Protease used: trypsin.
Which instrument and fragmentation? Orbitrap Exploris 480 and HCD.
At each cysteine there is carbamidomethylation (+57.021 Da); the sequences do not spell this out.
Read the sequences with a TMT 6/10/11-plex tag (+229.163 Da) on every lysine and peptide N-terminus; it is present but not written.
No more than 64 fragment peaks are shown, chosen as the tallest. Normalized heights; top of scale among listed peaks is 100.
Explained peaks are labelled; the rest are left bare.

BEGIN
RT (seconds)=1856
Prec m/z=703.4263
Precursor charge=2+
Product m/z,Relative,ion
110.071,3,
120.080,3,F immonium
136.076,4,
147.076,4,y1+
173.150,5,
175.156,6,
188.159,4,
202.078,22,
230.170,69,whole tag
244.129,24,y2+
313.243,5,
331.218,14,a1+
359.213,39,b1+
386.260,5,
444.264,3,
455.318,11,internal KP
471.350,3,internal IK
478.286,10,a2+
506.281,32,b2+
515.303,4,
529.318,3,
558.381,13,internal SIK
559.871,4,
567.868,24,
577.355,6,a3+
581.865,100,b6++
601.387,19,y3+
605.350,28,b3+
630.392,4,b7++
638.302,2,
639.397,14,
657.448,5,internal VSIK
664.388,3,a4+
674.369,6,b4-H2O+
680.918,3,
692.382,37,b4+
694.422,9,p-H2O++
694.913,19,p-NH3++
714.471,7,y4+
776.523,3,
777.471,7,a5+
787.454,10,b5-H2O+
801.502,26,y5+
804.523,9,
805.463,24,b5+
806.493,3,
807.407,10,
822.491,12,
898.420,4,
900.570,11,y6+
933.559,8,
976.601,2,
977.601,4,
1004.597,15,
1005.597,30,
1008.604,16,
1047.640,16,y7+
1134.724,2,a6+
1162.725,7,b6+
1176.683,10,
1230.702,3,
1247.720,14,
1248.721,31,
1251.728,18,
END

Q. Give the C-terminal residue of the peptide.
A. Glutamine (Q).

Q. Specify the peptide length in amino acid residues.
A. 8 residues long.

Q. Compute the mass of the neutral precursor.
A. From (m/z − 1.00728) × 2 we get 1404.838 Da.

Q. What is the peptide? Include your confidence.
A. {"EFVSIKPQ": "confident"}

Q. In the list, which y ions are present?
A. y1, y2, y3, y4, y5, y6 and y7.

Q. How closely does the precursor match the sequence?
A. The m/z should be 703.4264 in theory, so the error is -0.1 ppm.